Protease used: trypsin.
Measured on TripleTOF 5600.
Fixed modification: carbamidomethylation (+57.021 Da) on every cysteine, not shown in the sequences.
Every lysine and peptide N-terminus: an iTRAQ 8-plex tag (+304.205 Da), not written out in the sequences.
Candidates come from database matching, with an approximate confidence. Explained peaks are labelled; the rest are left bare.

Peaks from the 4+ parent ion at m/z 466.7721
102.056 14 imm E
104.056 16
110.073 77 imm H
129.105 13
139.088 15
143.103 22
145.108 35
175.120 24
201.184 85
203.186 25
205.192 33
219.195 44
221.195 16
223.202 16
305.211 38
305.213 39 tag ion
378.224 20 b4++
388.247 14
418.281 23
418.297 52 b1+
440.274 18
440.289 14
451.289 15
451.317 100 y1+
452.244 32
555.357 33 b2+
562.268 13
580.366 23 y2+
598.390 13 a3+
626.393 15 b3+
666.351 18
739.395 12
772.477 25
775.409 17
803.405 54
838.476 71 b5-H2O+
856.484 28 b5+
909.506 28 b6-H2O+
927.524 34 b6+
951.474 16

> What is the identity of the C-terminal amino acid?
Lysine (K).

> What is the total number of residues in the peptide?
Residue count: 11.

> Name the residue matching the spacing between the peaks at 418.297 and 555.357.
The interval measures 137.060 and matches histidine (H), residue mass 137.059.

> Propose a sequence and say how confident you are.
IHAETALLMEK, probability 99%

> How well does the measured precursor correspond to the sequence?
The calculated m/z equals 466.7760; accordingly, the error equals -8.4 ppm.

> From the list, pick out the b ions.
b1, b2, b3, b4, b5 and b6.

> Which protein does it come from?
ubiquitinyl hydrolase 1 (USP8, A0ABI7XGB8), residues 464 to 474.

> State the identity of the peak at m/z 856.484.
Assignment for m/z 856.484: b5+, i.e. the first 5 residues (IHAET), charge 1+.